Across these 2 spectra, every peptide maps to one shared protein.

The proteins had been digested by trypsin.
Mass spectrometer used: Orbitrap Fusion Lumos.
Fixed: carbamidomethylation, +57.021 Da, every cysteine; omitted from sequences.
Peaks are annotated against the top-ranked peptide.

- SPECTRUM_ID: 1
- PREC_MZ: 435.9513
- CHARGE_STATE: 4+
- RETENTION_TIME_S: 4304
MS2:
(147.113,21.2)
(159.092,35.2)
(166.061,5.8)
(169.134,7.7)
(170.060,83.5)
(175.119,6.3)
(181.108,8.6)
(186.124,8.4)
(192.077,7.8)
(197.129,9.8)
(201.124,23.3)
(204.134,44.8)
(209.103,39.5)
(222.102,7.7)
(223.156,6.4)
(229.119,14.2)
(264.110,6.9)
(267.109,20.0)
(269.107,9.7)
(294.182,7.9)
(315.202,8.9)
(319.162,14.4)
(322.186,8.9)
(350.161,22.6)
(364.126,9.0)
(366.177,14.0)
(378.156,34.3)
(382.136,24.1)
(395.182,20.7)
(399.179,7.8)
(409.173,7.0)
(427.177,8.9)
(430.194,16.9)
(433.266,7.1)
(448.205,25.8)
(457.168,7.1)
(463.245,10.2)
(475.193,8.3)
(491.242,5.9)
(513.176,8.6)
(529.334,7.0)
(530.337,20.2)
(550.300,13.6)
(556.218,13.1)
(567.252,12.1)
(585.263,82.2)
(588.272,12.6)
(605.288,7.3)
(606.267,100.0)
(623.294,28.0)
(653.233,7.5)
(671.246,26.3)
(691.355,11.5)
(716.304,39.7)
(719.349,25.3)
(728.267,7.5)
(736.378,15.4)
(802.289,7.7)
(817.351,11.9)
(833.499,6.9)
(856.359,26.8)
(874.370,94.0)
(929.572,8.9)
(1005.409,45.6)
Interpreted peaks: 147.113 y1 | 159.092 immonium W | 181.108 int AH-CO | 186.124 y2-H2O | 201.124 int ID-CO | 204.134 y2 | 209.103 int AH | 229.119 int ID | 267.109 int HE | 269.107 int MH | 319.162 y3 | 322.186 int AHI | 364.126 int HED-H2O | 366.177 int HID | 382.136 int HED | 395.182 b3 | 427.177 int GTMH | 430.194 y4-H2O | 448.205 y4 | 513.176 int MHED | 567.252 y5-H2O | 585.263 y5 | 605.288 b5-H2O | 623.294 b5 | 716.304 y6 | 736.378 b6 | 817.351 y7 | 856.359 y8-H2O | 874.370 y8 | 1005.409 y9
Assignment: WAHIDLMGTMHEDGK
Chance of being right: 0.99
Other candidates: none close

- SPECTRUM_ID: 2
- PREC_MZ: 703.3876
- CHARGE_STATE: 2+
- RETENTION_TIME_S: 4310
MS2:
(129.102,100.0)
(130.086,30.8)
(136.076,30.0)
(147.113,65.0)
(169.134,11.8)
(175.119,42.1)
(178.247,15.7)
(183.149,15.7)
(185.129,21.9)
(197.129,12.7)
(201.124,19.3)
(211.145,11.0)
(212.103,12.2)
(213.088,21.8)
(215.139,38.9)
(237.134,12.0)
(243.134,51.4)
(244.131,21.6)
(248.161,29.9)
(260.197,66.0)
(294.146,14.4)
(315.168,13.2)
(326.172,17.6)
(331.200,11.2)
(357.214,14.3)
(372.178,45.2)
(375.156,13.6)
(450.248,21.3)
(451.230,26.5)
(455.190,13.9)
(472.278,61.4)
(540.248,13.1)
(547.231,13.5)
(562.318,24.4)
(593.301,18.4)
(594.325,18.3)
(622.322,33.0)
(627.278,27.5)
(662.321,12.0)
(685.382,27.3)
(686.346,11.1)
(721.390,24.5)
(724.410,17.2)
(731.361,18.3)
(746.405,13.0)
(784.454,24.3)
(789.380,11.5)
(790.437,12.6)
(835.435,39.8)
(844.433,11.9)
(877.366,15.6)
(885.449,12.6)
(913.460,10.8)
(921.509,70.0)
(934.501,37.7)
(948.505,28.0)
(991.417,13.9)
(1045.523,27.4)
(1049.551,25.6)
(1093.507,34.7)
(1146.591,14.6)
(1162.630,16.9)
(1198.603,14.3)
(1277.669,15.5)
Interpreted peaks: 129.102 y1-H2O | 130.086 y1-NH3 | 147.113 y1 | 244.131 b2 | 248.161 y2 | 315.168 int LSN | 357.214 b3 | 562.318 y5 | 731.361 b7 | 790.437 y7 | 844.433 b8 | 913.460 b9-H2O | 948.505 y9 | 1045.523 b10 | 1049.551 y10 | 1162.630 y11 | 1277.669 y12
Assignment: KDLTSADLSNLTK
Chance of being right: 0.90
Other candidates: none close

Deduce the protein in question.
Cytosol aminopeptidase domain-containing protein (g.36720, A0A1B6EUW7, Cuerna arida).

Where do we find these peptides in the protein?
KDLTSADLSNLTK (274-286), WAHIDLMGTMHEDGK (308-322).

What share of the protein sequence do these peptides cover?
Of the 362 residues in the protein, the peptides cover 28, or 8%.